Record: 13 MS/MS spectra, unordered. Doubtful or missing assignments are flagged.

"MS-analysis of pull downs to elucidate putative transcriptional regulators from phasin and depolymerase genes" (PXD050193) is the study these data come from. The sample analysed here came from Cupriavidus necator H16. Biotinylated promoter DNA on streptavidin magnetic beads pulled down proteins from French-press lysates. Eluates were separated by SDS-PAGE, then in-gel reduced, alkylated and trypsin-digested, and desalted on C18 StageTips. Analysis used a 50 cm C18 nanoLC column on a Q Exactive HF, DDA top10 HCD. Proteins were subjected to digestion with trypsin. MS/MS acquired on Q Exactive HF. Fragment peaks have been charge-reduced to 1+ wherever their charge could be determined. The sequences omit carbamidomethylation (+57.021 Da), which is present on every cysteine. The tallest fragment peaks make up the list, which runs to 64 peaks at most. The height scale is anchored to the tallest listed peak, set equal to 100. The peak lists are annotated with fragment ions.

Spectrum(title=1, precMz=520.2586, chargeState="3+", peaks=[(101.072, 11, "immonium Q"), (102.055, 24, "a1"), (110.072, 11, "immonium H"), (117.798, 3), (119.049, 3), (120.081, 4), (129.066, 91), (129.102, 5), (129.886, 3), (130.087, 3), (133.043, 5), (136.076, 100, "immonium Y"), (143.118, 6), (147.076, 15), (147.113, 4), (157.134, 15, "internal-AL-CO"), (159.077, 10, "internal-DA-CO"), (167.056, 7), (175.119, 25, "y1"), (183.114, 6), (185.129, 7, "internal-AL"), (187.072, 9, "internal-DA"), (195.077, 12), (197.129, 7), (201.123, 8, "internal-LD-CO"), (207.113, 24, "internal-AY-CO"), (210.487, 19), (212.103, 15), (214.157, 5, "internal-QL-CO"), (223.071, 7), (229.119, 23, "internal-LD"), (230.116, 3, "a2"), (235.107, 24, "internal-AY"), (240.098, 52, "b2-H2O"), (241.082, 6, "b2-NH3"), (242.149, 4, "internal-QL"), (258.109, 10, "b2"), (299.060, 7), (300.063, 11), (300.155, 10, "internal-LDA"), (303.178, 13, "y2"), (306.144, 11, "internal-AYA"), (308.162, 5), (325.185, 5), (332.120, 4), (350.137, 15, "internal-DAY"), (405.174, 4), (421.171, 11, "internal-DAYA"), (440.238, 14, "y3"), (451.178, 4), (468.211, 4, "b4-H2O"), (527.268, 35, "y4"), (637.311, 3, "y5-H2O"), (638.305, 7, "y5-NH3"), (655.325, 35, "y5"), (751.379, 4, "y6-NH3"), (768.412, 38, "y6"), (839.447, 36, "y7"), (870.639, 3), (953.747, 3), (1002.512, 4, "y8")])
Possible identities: {"EQLDAYALQSHQR": 0.99}
Matched intensity: 70%; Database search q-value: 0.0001; Source protein: Acetyl-CoA C-acyltransferase (H16_B0759, Q0K368); Neutral mass: 1557.754 Da; Order not shown by the fragments: E1-Q2, L3-A5

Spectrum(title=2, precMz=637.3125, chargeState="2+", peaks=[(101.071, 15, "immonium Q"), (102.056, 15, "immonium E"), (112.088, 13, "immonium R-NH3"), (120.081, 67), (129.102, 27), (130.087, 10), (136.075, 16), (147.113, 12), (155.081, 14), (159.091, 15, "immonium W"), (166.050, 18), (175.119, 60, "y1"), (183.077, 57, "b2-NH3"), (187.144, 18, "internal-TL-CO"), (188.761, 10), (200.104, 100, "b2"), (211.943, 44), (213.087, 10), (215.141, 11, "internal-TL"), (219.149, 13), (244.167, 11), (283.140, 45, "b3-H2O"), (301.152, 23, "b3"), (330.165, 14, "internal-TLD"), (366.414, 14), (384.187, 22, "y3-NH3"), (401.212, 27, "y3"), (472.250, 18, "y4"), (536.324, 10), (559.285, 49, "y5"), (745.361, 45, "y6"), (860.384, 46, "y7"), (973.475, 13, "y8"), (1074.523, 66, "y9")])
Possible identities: {"AQTLDWSAPER": 0.99}
Matched intensity: 71%; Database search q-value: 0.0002; Source protein: DNA mismatch repair protein MutS (mutS, Q0KCC0); Neutral mass: 1272.610 Da; Order not shown by the fragments: A1-Q2, P9-E10

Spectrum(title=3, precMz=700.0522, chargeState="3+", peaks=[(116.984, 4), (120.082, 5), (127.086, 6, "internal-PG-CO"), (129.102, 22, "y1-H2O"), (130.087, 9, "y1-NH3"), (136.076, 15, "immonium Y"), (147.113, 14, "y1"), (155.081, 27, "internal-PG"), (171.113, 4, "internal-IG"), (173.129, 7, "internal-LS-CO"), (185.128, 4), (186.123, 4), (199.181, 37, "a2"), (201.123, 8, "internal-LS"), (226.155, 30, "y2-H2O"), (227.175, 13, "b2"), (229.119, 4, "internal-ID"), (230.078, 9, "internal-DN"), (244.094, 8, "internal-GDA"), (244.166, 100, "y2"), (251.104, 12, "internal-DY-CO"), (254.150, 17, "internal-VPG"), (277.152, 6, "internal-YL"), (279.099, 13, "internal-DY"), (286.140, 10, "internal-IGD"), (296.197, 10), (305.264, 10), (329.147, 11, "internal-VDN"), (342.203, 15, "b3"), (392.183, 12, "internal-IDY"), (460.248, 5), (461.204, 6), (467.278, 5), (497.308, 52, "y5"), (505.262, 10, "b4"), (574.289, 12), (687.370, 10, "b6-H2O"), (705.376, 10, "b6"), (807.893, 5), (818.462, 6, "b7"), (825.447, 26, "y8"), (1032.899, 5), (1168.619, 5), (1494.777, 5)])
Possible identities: {"IIDYLSLIGDAVDNVPGVPK": 0.90}
Matched intensity: 86%; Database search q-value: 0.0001; Source protein: DNA polymerase I (polA, Q0K851); Neutral mass: 2097.135 Da; Order not shown by the fragments: L5-S6, I8-V12, D13-V15, P16-V18

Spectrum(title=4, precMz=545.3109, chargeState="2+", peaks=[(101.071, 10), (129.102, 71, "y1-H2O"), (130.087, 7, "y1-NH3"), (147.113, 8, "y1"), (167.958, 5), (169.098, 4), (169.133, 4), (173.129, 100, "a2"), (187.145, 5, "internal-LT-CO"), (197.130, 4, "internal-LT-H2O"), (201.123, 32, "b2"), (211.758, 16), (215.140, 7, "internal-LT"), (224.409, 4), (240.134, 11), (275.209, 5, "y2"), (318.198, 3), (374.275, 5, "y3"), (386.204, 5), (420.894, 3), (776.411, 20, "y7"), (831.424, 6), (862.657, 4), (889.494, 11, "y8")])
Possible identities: {"TVLTADDVKK": 0.99}
Matched intensity: 79%; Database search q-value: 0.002; Neutral mass: 1088.607 Da; Order not shown by the fragments: T1-V2, T4-D7

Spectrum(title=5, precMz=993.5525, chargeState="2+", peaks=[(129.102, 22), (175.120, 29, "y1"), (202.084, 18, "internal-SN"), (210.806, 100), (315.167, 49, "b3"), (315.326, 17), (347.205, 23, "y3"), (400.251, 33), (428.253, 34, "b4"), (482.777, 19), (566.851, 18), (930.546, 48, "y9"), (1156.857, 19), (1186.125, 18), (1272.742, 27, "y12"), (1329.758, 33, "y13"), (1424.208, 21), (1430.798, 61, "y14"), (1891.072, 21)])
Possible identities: {"ISNLQTGDKVNVTGVLATR": 0.90}
Matched intensity: 53%; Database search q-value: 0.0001; Source protein: Hypothetical lipoprotein (H16_B2304, Q0JYT8); Neutral mass: 1985.090 Da; Order not shown by the fragments: I1-N3, D8-V10, N11-L16, A17-T18

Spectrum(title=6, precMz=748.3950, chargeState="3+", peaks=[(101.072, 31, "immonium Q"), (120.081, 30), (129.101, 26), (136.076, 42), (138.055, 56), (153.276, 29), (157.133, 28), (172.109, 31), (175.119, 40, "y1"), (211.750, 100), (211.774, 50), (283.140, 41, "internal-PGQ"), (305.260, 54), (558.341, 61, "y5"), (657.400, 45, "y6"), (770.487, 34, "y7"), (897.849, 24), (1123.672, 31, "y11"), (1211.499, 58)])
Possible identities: {"AM(+15.99)GEEVVSSLTPGQALVGVVQR": 0.60, "other": 0.40}
Neutral mass: 2242.163 Da

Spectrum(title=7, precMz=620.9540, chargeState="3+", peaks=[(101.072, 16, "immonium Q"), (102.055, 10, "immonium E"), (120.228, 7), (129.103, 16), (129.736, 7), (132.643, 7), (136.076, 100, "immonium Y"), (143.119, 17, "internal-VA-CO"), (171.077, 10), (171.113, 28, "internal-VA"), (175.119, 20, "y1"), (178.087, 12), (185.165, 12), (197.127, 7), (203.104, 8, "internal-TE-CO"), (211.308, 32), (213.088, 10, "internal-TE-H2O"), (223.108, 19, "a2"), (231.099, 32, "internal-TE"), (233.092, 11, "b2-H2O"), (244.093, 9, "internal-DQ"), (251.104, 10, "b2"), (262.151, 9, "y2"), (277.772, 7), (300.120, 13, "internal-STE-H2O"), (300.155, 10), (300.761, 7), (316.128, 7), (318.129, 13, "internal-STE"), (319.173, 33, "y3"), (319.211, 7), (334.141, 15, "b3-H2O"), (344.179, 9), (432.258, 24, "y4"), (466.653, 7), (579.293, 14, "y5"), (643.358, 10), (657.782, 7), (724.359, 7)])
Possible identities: {"YSTEIVADQM(+15.99)QM(+15.99)LGSR": 0.90}
Matched intensity: 68%; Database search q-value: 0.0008; Neutral mass: 1859.840 Da; Order not shown by the fragments: Y1-S2, T3-Q11

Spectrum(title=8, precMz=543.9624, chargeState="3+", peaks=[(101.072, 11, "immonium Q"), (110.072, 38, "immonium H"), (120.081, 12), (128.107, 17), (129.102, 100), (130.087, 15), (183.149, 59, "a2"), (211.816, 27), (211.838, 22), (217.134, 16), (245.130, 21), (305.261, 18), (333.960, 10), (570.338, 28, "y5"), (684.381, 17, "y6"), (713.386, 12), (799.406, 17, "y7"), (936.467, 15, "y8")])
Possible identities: {"IPLEQLHDNPLNAR": 0.90}
Matched intensity: 41%; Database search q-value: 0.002; Source protein: Chromosome partitioning protein ParB (parB3, Q0K5B4); Neutral mass: 1628.865 Da; Order not shown by the fragments: I1-L6, P10-R14

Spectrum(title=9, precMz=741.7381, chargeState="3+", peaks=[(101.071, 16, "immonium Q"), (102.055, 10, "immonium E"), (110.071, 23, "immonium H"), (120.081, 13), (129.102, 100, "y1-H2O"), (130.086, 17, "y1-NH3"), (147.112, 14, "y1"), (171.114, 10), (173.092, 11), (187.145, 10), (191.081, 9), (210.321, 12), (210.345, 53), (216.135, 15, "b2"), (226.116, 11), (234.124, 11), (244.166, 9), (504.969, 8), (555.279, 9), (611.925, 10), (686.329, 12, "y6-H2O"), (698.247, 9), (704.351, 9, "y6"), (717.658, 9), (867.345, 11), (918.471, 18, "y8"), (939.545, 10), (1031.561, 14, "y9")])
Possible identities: {"SKVQLHTNQGVITIELDAEK": 0.90}
Matched intensity: 53%; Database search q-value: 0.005; Source protein: Peptidyl-prolyl cis-trans isomerase (ppiB, Q0KCB2); Neutral mass: 2222.192 Da; Order not shown by the fragments: S1-K2, V3-V11, T13-I14, E15-E19

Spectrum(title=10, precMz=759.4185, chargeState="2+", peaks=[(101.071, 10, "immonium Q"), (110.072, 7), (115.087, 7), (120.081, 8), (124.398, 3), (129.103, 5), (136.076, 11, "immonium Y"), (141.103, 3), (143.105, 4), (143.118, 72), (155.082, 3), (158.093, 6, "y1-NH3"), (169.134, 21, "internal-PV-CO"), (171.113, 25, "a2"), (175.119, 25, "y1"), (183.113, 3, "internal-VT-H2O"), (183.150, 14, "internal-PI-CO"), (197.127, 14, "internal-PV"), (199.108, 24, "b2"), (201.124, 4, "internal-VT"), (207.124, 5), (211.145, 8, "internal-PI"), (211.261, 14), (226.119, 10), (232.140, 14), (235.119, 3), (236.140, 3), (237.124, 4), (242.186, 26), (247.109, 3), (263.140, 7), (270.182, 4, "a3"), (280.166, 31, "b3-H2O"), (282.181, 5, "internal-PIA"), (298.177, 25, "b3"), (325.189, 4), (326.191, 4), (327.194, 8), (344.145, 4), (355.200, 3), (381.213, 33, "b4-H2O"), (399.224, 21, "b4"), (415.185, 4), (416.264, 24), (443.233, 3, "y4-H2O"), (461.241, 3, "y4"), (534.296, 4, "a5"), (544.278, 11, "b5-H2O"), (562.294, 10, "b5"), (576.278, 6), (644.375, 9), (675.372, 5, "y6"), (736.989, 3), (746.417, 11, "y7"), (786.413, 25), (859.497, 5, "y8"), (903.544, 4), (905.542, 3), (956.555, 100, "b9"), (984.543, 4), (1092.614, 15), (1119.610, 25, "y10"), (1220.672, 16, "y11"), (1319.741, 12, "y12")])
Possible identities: {"TPVTYPIAITGQTR": 0.99}
Matched intensity: 61%; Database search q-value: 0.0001; Source protein: ABC-type transporter, periplasmic component: MolT family (modA, Q0KDU6); Neutral mass: 1516.822 Da; Order not shown by the fragments: T1-P2, G11-T13

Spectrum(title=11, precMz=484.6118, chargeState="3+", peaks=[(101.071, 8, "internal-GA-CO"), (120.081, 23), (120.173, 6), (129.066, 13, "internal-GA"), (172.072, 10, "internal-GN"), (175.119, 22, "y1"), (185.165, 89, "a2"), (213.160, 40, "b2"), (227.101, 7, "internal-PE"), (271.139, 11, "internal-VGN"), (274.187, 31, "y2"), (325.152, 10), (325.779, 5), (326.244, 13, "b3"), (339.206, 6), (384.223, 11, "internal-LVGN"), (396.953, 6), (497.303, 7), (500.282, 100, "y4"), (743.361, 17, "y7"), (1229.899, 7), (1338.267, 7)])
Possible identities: {"VILVGNLGADPEVR": 0.90}
Matched intensity: 83%; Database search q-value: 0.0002; Source protein: Single-stranded DNA-binding protein (ssb, P59927); Neutral mass: 1450.814 Da; Order not shown by the fragments: V1-I2, V4-L7, G8-D10, P11-E12

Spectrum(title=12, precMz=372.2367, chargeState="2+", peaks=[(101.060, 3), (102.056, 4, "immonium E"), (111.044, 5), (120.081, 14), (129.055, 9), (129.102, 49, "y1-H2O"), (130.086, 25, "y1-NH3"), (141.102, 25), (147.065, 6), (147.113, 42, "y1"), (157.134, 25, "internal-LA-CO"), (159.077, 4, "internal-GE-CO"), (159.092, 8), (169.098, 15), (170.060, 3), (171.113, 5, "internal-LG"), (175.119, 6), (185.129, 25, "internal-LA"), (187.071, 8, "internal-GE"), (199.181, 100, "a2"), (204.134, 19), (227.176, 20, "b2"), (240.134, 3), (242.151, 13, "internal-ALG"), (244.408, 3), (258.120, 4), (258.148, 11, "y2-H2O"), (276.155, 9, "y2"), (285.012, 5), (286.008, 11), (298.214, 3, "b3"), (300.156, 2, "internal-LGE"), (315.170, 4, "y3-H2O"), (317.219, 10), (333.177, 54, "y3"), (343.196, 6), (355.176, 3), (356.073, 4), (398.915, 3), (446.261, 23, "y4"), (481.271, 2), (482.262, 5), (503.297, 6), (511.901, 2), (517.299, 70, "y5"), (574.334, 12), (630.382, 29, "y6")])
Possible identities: {"LLALGEK": 0.99}
Matched intensity: 73%; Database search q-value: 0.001; Source protein: Transcriptional repressor NrdR (nrdR, Q0K7V9); Neutral mass: 742.459 Da; Order not shown by the fragments: none

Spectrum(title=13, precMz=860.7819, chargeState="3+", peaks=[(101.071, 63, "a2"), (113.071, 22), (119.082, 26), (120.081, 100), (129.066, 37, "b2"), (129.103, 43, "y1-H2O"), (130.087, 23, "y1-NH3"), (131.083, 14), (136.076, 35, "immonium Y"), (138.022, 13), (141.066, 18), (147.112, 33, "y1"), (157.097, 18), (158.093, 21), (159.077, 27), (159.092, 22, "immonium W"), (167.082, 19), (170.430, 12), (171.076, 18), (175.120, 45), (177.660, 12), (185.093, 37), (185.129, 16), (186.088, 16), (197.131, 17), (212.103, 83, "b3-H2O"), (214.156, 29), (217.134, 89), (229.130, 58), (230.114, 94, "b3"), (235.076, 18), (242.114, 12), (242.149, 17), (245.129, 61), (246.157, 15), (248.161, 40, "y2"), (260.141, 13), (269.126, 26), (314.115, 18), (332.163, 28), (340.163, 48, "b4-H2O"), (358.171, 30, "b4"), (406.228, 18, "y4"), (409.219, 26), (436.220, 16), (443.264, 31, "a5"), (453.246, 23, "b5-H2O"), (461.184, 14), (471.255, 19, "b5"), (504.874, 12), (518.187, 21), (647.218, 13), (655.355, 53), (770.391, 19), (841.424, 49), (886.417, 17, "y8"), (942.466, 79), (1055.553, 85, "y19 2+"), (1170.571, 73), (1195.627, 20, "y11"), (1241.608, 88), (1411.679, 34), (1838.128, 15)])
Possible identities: {"AGTQLATWDALTRPIVSEYTGTTK": 0.90}
Matched intensity: 36%; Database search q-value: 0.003; Source protein: DNA-directed RNA polymerase subunit beta' (rpoC, Q0K607); Neutral mass: 2579.324 Da; Order not shown by the fragments: A1-G2, A6-R13, P14-V16, S17-T20, G21-T22